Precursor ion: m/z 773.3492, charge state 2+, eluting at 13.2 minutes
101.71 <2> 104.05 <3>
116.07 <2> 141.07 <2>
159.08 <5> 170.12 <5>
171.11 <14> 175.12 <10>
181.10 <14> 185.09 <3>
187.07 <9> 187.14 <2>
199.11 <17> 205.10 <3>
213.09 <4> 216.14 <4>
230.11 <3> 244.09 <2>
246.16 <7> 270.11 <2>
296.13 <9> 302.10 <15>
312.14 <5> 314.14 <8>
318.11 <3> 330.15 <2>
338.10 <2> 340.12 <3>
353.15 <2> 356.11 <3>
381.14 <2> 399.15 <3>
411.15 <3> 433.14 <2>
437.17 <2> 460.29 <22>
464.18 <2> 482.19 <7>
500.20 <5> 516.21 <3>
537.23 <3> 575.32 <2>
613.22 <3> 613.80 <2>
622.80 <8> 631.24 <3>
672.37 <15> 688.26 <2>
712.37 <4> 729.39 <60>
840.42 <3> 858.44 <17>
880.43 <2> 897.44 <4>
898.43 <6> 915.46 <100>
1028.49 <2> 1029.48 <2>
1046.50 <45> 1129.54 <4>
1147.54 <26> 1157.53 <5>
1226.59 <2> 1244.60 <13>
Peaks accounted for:
m/z 104.05: immonium M
m/z 159.08: a2
m/z 171.11: int. PT-CO
m/z 175.12: y1
m/z 181.10: int. PT-H2O
m/z 185.09: int. DP-CO
m/z 187.07: b2
m/z 199.11: int. PT
m/z 213.09: int. DP
m/z 244.09: int. GEG
m/z 246.16: y2
m/z 270.11: int. GPD
m/z 296.13: int. DPT-H2O
m/z 302.10: b3
m/z 312.14: int. PTM-H2O
m/z 314.14: int. DPT
m/z 318.11: int. MGE
m/z 330.15: int. PTM
m/z 381.14: b4-H2O
m/z 399.15: b4
m/z 460.29: y3
m/z 482.19: b5-H2O
m/z 500.20: b5
m/z 516.21: int. PTMGE
m/z 575.32: y4
m/z 613.80: y11-H2O++
m/z 622.80: y11++
m/z 631.24: b6
m/z 672.37: y5
m/z 688.26: b7
m/z 712.37: y6-NH3
m/z 729.39: y6
m/z 840.42: y7-H2O
m/z 858.44: y7
m/z 897.44: y8-H2O
m/z 898.43: y8-NH3
m/z 915.46: y8
m/z 1028.49: y9-H2O
m/z 1029.48: y9-H2O isotope
m/z 1046.50: y9
m/z 1129.54: y10-H2O
m/z 1147.54: y10
m/z 1226.59: y11-H2O
m/z 1244.60: y11
Ranked matches: {"ADDPTMGEGPDK(+86.04)AR": 0.90}
Monoisotopic mass: 1544.6777 Da
Mass error: +4.0 ppm
Intensity explained: 90%
Bonds covered: 12 of 13
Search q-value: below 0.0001
From protein: Syntaxin-binding protein 1 (Stxbp1, O08599)
Neutral mass: 1544.684 Da
Stretches of unproven order: A1-D2

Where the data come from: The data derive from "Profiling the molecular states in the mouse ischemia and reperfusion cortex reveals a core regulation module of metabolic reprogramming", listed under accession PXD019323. Taxon: Mus musculus. Protease used: trypsin. Note that the data were acquired on Q Exactive Plus with HCD fragmentation.